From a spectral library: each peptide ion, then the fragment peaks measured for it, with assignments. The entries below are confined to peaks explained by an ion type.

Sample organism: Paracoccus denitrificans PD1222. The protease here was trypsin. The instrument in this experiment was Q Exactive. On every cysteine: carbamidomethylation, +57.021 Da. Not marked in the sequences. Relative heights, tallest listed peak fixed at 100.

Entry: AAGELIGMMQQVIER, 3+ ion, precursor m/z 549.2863
[115.0870, 49] <a2>|[143.0819, 47] <b2>|[158.0933, 11] <y1-NH3>|[175.1192, 89] <y1>|[187.0716, 51] <int(GE)>|[189.0695, 11] <int(GM)>|[200.1029, 12] <b3>|[213.1598, 12] <int(VI)>|[260.1062, 21] <int(MQ)>|[300.1555, 23] <int(GEL)>
[304.1621, 24] <y2>|[417.2452, 69] <y3>|[442.2327, 12] <b5>|[516.3152, 100] <y4>|[644.3738, 77] <y5>|[772.4312, 61] <y6>|[903.4739, 18] <y7>|[1091.5334, 17] <y9>
Probability: 99%

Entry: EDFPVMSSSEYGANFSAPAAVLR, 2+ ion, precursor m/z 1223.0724
[169.1340, 27] <int(PV-CO)>|[175.1193, 21] <y1>|[197.1287, 31] <int(PV)>|[227.0663, 4] <b2-H2O>|[245.0774, 18] <b2>|[245.1283, 4] <int(FP)>|[288.2035, 17] <y2>|[328.1695, 13] <int(PVM)>|[344.1966, 5] <int(FPV)>|[374.1364, 8] <b3-H2O>
[387.2711, 13] <y3>|[392.1464, 10] <b3>|[415.2032, 5] <int(PVMS)>|[458.3094, 12] <y4>|[459.2253, 3] <int(DFPV)>|[471.1895, 12] <b4-H2O>|[489.2000, 16] <b4>|[560.2748, 7] <a5>|[570.2573, 22] <b5-H2O>|[588.2690, 17] <b5>
[609.3724, 5] <y6-NH3>|[626.3989, 100] <y6>|[697.4357, 25] <y7>|[701.2980, 4] <b6-H2O>|[719.3067, 9] <b6>|[784.4705, 32] <y8>|[931.5428, 26] <y9>|[1045.5845, 33] <y10>|[1091.4283, 4] <b10-H2O>|[1116.6165, 20] <y11>
[1173.6422, 69] <y12>|[1336.7103, 47] <y13>|[1465.7501, 22] <y14>|[1552.7793, 31] <y15>|[1639.8125, 42] <y16>|[1709.8208, 3] <y17-NH3>|[1726.8397, 59] <y17>|[1857.8766, 35] <y18>|[1956.9612, 4] <y19>|[2053.9841, 5] <y20>
Probability: 99%